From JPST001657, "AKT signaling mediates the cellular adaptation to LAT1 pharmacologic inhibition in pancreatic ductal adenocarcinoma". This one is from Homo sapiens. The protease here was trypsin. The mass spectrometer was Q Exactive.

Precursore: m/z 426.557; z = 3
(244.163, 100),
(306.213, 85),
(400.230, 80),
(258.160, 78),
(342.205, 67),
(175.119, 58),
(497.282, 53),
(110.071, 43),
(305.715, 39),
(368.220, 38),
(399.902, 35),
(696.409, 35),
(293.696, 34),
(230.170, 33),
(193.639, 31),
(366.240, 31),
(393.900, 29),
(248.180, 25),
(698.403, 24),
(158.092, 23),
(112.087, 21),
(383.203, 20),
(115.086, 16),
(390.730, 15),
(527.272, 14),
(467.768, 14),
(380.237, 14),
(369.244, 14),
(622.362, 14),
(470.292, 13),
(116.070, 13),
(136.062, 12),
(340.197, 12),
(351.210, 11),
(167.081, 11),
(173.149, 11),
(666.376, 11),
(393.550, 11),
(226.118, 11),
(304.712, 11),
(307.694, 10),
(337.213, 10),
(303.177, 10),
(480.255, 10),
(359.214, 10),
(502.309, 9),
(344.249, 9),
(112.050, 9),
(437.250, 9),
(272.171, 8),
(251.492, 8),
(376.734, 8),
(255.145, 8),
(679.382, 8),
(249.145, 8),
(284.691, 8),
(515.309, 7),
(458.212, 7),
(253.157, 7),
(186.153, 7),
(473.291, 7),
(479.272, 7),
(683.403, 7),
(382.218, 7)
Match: (tmt)-REVS(ph)PPGAR
Certainty: 99%
Formula: C48[13C]4H90N16[15N]O18P
Monoisotopic mass: 1276.6492 Da
Share of listed intensity explained: 42%
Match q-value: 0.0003
From protein: Biorientation of chromosomes in cell division protein 1-like 1 (BOD1L1, Q8NFC6)
Position in protein: 3026-3034
Organism: Homo sapiens
Measured neutral mass: 1276.649 Da
Identified fragments:
175.119	y1
303.177	y3
400.230	y4
497.282	y5
249.145	y5^2+
193.639	b1^2+
515.309	b2
258.160	b2^2+
307.694	b3^2+
158.092	y1-17
382.218	y4-18
383.203	y4-17
480.255	y5-17
683.403	b4-98
342.205	b4-98^2+
390.730	b5-98^2+
467.768	b7-98^2+
393.900	p-98^3+
226.118	internal PGA
112.087	imm(R-17)
230.170	tag ion